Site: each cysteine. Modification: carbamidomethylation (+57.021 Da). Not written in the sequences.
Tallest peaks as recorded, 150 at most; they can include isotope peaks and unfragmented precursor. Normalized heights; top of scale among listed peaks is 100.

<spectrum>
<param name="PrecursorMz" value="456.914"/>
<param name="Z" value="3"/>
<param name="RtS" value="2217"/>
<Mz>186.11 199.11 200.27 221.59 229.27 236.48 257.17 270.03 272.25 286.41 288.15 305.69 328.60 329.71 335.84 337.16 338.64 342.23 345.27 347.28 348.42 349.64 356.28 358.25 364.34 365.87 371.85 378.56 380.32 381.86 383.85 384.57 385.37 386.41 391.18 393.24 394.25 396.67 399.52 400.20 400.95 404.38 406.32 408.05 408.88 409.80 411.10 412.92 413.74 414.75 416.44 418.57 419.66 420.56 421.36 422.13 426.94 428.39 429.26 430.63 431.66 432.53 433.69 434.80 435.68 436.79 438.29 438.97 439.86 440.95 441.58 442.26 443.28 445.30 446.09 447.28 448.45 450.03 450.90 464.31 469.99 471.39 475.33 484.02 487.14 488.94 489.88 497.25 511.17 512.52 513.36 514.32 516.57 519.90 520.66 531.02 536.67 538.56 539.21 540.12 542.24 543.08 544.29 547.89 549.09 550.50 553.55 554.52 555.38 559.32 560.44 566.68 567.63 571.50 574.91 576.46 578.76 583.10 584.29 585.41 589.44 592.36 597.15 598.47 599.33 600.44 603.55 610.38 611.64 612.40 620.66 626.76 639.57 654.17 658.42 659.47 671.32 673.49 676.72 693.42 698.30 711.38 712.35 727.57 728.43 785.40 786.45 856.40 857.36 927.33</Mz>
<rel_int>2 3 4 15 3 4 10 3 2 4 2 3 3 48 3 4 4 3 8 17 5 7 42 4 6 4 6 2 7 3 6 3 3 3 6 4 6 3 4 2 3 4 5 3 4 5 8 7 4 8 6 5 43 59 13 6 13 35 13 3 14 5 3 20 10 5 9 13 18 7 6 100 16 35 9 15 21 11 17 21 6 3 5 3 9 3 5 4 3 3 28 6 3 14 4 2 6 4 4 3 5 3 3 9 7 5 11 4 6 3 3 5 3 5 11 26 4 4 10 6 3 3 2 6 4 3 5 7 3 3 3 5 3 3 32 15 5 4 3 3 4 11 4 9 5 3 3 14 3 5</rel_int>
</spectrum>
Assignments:
m/z 345.27: y3 +AVR
m/z 442.26: y4 +P
m/z 513.36: y5 +A
m/z 584.29: y6 +A
m/z 698.30: b5
m/z 785.40: b6 +S
m/z 856.40: b7 +A
m/z 428.39: b7^2
m/z 464.31: b8^2 +A
m/z 419.66: b7-H2O^2
m/z 257.17: y2-NH3 or y5^2
m/z 443.28: y4 M+1
m/z 514.32: y5 M+1
m/z 857.36: b7 M+1
Proposed sequence: KVYFCSAAPAVR
Conf.: high, 99%
Also possible: none
Chemical formula: C62H97N17O16S
Theoretical neutral mass: 1367.7020 Da
Share of listed intensity explained: 23%
Bond coverage: 5 of 11

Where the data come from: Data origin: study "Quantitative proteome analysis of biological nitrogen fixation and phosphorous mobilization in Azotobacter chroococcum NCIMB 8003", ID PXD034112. Proteolysis: trypsin. MS/MS on Orbitrap Fusion, fragmentation by CID. Fragment tolerance: 0.5 m/z.